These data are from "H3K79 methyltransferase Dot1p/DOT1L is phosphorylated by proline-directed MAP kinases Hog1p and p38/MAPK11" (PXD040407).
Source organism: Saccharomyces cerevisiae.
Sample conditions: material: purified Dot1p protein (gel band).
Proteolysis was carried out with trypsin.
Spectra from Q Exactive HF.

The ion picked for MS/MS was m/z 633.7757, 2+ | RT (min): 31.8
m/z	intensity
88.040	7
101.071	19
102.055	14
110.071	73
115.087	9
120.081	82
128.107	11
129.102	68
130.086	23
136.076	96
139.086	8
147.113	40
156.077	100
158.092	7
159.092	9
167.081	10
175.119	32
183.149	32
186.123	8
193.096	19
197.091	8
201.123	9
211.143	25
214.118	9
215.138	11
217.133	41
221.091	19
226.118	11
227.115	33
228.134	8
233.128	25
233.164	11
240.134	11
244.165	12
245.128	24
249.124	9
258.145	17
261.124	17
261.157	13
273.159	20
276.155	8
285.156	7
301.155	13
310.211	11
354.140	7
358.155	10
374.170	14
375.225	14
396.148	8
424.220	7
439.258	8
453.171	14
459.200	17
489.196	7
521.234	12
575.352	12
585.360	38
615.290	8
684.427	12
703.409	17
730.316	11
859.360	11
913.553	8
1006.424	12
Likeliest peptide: YPFEDGVTMAH, probability 0.99
Modifications: none
Formula: C57H79N13O18S
Calculated monoisotopic mass: 1265.5387 Da
Error: -1.4 ppm
Cleavages seen: 8 of 10
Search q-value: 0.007
Organism: Saccharomyces cerevisiae
Observed mass: 1265.537 Da
Interpreted peaks:
- 156.077: y1
- 227.115: y2
- 358.155: y3
- 459.200: y4
- 615.290: y6
- 730.316: y7
- 859.360: y8
- 1006.424: y9
- 261.124: b2
- 233.128: a2
- 240.134: internal GVT-H2O
- 258.145: internal GVT
- 374.170: internal PFE
- 489.196: internal PFED
- 88.040: imm. D
- 102.055: imm. E
- 110.071: imm. H
- 120.081: imm. F
- 136.076: imm. Y